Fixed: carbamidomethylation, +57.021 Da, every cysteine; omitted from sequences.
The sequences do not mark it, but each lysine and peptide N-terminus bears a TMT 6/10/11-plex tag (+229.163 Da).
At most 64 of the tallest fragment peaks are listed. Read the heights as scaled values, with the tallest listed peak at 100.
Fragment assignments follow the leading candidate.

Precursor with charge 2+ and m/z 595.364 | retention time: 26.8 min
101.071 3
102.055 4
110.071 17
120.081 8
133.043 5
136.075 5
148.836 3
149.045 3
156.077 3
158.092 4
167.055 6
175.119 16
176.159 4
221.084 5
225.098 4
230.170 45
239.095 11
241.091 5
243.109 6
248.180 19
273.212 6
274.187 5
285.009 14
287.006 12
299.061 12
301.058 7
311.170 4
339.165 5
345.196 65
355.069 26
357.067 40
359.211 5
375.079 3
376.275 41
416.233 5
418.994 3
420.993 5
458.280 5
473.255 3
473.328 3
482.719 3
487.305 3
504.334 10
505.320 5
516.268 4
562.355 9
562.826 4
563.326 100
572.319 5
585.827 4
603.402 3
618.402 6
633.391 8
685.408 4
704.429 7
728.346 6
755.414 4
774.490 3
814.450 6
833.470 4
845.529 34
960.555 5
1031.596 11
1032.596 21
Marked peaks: E immonium (102.055) | intact tag (230.170) | b1 (345.196) | y1 (376.275) | b2 (416.233) | b3 (473.255) | y2-H2O (487.305) | y2 (505.320) | b4 (572.319) | y3 (618.402) | b5 (685.408) | y5 (774.490) | b6 (814.450) | y6 (845.529)
Peptide call: DAGVLEK
Match probability: 0.99
PTMs: only the fixed ones
Formula: C47[13C]8H94N10[15N]2O16
Theoretical neutral mass: 1188.7120 Da
Cleavages seen: 6 of 6
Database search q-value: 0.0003
Order taken from the database: none

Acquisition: Sampled organism(s): Oceanidesulfovibrio marinus. Sample details: run type: fraction series; strain: CS1; material: cells. Cleavage enzyme: trypsin. Fragmentation was carried out by HCD, with Q Exactive Plus as the instrument.